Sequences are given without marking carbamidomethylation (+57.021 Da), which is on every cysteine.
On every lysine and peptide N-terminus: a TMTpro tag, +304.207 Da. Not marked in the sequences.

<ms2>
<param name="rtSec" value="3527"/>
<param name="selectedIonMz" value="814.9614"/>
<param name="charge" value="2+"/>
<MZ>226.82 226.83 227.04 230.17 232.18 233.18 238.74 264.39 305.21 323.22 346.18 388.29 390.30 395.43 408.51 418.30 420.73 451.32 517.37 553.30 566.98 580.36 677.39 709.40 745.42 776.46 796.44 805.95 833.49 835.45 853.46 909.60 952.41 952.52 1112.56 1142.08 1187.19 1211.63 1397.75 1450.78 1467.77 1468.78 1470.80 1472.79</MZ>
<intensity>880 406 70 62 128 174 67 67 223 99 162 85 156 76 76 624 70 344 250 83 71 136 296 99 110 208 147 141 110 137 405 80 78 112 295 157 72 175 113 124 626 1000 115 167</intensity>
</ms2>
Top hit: LVCVGSEEK
Confidence in the match: almost certain
Not ruled out: none in contention
PTMs: only the fixed ones
Molecular formula: C58[13C]14H123N13[15N]4O22S
Bonds covered: 8 of 8
Ions assigned: 305.21 intact tag | 390.30 a(1) | 418.30 b(1) | 451.32 y(1) | 517.37 b(2) | 580.36 y(2) | 677.39 b(3) | 709.40 y(3) | 776.46 b(4) | 796.44 y(4) | 805.95 prec-H2O++ | 833.49 b(5) | 835.45 y(5)-H2O | 853.46 y(5) | 952.52 y(6) | 1112.56 y(7) | 1211.63 y(8)

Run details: Protease used: trypsin. What were the spectra measured on? Orbitrap Fusion Lumos.